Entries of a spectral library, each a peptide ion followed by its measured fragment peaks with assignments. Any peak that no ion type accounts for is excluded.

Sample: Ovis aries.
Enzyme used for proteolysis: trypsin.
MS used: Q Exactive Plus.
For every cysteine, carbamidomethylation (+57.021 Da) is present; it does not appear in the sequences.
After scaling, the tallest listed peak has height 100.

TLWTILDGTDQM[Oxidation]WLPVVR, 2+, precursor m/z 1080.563
159.091[47] "imm. W";
175.119[19] "y1";
187.143[21] "a2";
197.128[5] "b2-H2O";
199.181[4] "internal-IL-CO";
215.139[27] "b2";
227.174[4] "internal-IL";
260.140[4] "internal-WT-CO";
270.123[22] "internal-WT-H2O";
274.187[7] "y2";
288.133[10] "internal-WT";
300.170[4] "internal-LW";
383.208[15] "b3-H2O";
401.218[15] "b3";
453.281[8] "y4-NH3";
470.308[100] "y4";
484.257[28] "b4-H2O";
502.267[17] "b4";
514.298[4] "internal-LWTI";
583.394[19] "y5";
597.342[11] "b5-H2O";
769.479[12] "y6";
980.572[18] "y8-CH4SO";
1044.561[8] "y8";
1159.600[5] "y9";
1196.637[7] "y10-CH4SO";
1253.663[41] "y11-CH4SO";
1299.639[3] "y11-H2O";
1300.631[4] "y11-NH3";
1317.658[16] "y11";
1368.690[39] "y12-CH4SO";
1432.693[20] "y12";
1481.775[48] "y13-CH4SO";
1527.776[3] "y13-H2O";
1545.769[23] "y13";
1594.852[15] "y14-CH4SO";
1658.852[7] "y14";
1695.902[13] "y15-CH4SO";
1759.900[5] "y15";
1760.904[7] "y15+i"
Conf.: 0.99

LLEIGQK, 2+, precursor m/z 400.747
84.045[2] "imm. E-H2O";
84.081[5] "imm. K-NH3";
86.097[100] "imm. L/I";
101.071[3] "imm. Q";
102.055[1] "imm. E";
129.102[10] "y1-H2O";
130.086[3] "y1-NH3";
147.113[7] "y1";
186.087[4] "internal-GQ";
199.180[30] "a2";
215.139[5] "internal-LE-CO";
225.123[2] "internal-LE-H2O";
227.175[7] "b2";
243.133[5] "internal-LE";
257.160[2] "y2-H2O";
258.144[3] "y2-NH3";
275.171[2] "y2";
299.171[4] "internal-IGQ";
315.165[3] "y3-NH3";
332.192[12] "y3";
356.220[1] "b3";
445.276[7] "y4";
556.308[3] "y5-H2O";
574.319[6] "y5";
687.402[3] "y6"
Conf.: 0.99

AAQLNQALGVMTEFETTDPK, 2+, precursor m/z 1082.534
200.103[18] "internal-AQ";
226.154[13] "y2-H2O";
228.134[10] "internal-LN";
242.150[13] "internal-QL";
243.109[22] "internal-NQ";
244.165[100] "y2";
271.140[91] "b3";
313.187[11] "internal-AQL";
314.146[23] "internal-NQA";
356.192[23] "internal-QLN";
378.164[11] "internal-TEF";
384.225[20] "b4";
427.229[19] "internal-AQLN";
460.237[12] "y4";
481.241[13] "b5-NH3";
484.253[10] "internal-QLNQ";
498.266[25] "b5";
561.288[33] "y5";
609.299[30] "b6-NH3";
626.327[18] "b6";
680.337[27] "b7-NH3";
690.335[18] "y6";
697.363[19] "b7";
837.400[27] "y7";
966.432[11] "y8";
1067.487[24] "y9";
1198.529[54] "y10";
1297.600[23] "y11";
1354.620[87] "y12";
1467.706[52] "y13";
1538.732[43] "y14";
1649.783[9] "y15-NH3";
1666.799[9] "y15";
1780.838[14] "y16"
Conf.: 0.99

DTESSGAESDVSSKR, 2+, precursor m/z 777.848
129.066[5] "internal-GA";
175.119[26] "y1";
189.087[29] "a2";
199.071[57] "b2-H2O";
213.086[5] "internal-TE-H2O";
217.082[38] "b2";
231.098[7] "internal-TE";
303.213[4] "y2";
328.113[48] "b3-H2O";
345.141[4] "internal-SGAE";
346.124[17] "b3";
390.246[9] "y3";
415.145[12] "b4-H2O";
433.156[8] "b4";
477.277[33] "y4";
502.176[6] "b5-H2O";
518.257[7] "y10(2+)";
559.197[6] "b6-H2O";
561.772[12] "y11(2+)";
576.346[52] "y5";
605.289[16] "y12(2+)";
630.237[6] "b7-H2O";
648.249[4] "b7";
660.805[7] "y13-H2O(2+)";
669.809[7] "y13(2+)";
691.372[22] "y6";
720.335[4] "y14(2+)";
761.384[4] "y7-NH3";
889.436[11] "y8-H2O";
907.446[66] "y8";
978.483[39] "y9";
1017.493[6] "y10-H2O";
1018.485[6] "y10-NH3";
1035.504[100] "y10";
1104.526[5] "y11-H2O";
1105.517[6] "y11-NH3";
1122.537[79] "y11";
1191.560[6] "y12-H2O";
1192.556[6] "y12-H2O+i";
1209.569[71] "y12";
1320.606[6] "y13-H2O";
1338.611[15] "y13"
Conf.: 0.99

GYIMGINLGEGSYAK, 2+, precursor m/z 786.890
129.102[40] "y1-H2O";
130.086[22] "y1-NH3";
136.076[100] "imm. Y";
143.118[14] "internal-GI-CO";
147.113[32] "y1";
171.112[10] "internal-GI";
187.071[11] "internal-GE";
193.097[53] "a2";
200.139[13] "y2-H2O";
201.123[11] "y2-NH3";
217.135[21] "internal-IM-CO";
218.149[14] "y2";
221.092[54] "b2";
228.134[19] "internal-IN";
245.129[18] "internal-IM";
302.152[11] "internal-IMG";
334.175[38] "b3";
381.212[15] "y3";
468.242[15] "y4";
525.267[30] "y5";
654.307[16] "y6";
711.329[69] "y7";
824.415[27] "y8";
938.452[41] "y9";
1051.536[11] "y10";
1108.558[39] "y11";
1239.605[29] "y12"
Conf.: 0.99